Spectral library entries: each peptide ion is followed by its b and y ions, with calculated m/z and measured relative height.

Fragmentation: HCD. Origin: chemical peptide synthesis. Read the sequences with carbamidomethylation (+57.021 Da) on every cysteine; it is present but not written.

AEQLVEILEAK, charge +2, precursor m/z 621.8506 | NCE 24
147.1128=618 y1
201.0870=3845 b2
218.1499=1240 y2
329.1456=6982 b3
347.1925=2091 y3
401.2395=373 y7 2+
442.2296=3240 b4
460.2766=2126 y4
521.8108=3806 y9 2+
541.2980=1968 b5
573.3607=2141 y5
586.3321=208 y10 2+
670.3406=616 b6
702.4033=8213 y6
783.4247=909 b7
801.4716=10000 y7
896.5088=757 b8
914.5557=6870 y8
1042.6143=3862 y9
1096.5885=134 b10

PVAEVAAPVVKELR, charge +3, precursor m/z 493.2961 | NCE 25
175.1190=94 y1
197.1284=2578 b2
268.1656=703 b3
273.1739=108 y4 2+
288.2030=722 y2
322.7081=237 y5 2+
372.2423=20 y6 2+
397.2082=703 b4
417.2456=333 y3
420.7687=2405 y7 2+
456.2873=779 y8 2+
491.8058=1685 y9 2+
496.2766=452 b5
541.3400=1946 y10 2+
545.3406=703 y4
567.3137=518 b6
595.8426=221 b12 2+
605.8613=1523 y11 2+
638.3508=869 b7
641.3799=10000 y12 2+
644.4090=829 y5
690.9141=1733 y13 2+
735.4036=32 b8
743.4774=250 y6
834.4720=206 b9
840.5302=2223 y7
911.5673=512 y8
933.5404=47 b10
982.6044=505 y9
1081.6729=143 y10

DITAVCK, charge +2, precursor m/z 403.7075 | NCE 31
147.1128=10000 y1
229.1183=3662 b2
307.1435=4287 y2
330.1660=1030 b3
406.2119=2277 y3
477.2490=1084 y4
578.2966=4158 y5

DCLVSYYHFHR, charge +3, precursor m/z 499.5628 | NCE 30
175.1190=1865 y1
276.0649=5776 b2
298.6562=1499 y4 2+
312.1779=1329 y2
380.1879=1970 y5 2+
389.1489=932 b3
459.2463=3110 y3
461.7196=2361 y6 2+
488.2173=243 b4
505.2356=10000 y7 2+
554.7698=9312 y8 2+
596.3052=4097 y4
611.3118=4849 y9 2+
691.3271=72 y10 2+
759.3685=3196 y5
922.4318=1317 y6
1009.4639=4377 y7
1108.5323=264 y8

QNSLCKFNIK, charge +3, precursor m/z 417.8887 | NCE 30
147.1128=7109 y1
243.1088=345 b2
260.1969=3308 y2
261.1577=273 y4 2+
325.2052=1346 y5 2+
330.1408=229 b3
374.2398=2827 y3
405.2206=10000 y6 2+
443.2249=255 b4
461.7626=2377 y7 2+
505.2786=3718 y8 2+
521.3082=9160 y4
553.2766=251 b9 2+
562.3000=1057 y9 2+
649.4032=4021 y5
809.4338=4329 y6
922.5179=285 y7

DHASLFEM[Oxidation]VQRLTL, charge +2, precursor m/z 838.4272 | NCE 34
132.1019=158 y1
233.1496=162 y2
253.0931=10000 b2
324.1302=4697 b3
411.1623=2015 b4
502.3347=621 y4
524.2463=620 b5
630.3933=608 y5
665.8141=463 b11 2+
671.3148=361 b6
722.3561=239 b12 2+
729.4617=500 y6
772.8799=203 b13 2+
780.9138=153 y13 2+
800.3574=303 b7
876.4971=330 y7
947.3928=163 b8
1005.5397=557 y8
1046.4612=95 b9
1152.6082=992 y9
1265.6923=305 y10
1352.7242=581 y11
1423.7614=380 y12